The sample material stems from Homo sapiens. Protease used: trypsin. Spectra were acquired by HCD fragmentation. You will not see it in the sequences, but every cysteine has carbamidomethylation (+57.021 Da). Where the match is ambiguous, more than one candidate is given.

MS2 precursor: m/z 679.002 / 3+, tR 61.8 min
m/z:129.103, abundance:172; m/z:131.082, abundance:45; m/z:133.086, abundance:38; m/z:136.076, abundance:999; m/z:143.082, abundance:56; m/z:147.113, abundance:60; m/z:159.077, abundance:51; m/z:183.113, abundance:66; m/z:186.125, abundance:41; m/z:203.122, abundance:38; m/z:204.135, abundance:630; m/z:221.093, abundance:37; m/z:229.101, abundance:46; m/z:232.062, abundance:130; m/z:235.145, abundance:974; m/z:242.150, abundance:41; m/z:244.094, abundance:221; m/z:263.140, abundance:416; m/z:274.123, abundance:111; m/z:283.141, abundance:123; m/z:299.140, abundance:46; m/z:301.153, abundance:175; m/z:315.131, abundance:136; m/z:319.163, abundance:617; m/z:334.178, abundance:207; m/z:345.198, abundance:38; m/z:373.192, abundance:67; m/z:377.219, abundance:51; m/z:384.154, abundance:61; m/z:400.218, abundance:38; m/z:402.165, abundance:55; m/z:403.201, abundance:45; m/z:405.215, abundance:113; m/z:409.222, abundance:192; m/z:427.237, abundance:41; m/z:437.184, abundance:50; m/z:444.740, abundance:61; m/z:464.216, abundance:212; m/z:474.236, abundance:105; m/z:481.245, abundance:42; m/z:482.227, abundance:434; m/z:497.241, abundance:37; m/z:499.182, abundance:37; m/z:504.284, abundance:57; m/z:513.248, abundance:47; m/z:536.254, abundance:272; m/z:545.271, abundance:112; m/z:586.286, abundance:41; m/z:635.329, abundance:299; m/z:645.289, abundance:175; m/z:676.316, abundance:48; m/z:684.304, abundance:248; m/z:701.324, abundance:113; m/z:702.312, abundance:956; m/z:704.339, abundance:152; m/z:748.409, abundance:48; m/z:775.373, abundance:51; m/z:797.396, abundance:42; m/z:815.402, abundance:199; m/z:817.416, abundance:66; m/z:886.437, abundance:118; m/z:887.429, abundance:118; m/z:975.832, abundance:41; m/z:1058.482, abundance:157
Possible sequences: {"YVAAMVLSAAGDALGYYN[Deamidated]GK": "99%"}
Mods: deamidation on N18; Theoretical neutral mass: 2033.9768 Da; Precursor neutral mass: 2033.984 Da; Stretches of unproven order: Y1-V2, S8-A10, G11-D12
Peak labels: y1-H2O (129.103); int. SA-CO (131.082); imm. Y (136.076); int. AA (143.082); y1 (147.113); int. SA (159.077); y2-H2O (186.125); y2 (204.135); int. GY (221.093); a2 (235.145); int. VAA (242.150); int. AGD (244.094); b2 (263.140); int. AAM (274.123); y3-H2O (301.153); int. AAGD (315.131); y3 (319.163); b3 (334.178); int. VAAM (373.192); a4 (377.219); b4 (405.215); y4-H2O (464.216); y4 (482.227); int. LGYY (497.241); int. GYYN[Deamidated] (499.182); b5 (536.254); b6 (635.329); y5 (645.289); y6 (702.312); b7 (748.409); y7 (815.402); y8 (886.437); y10 (1058.482)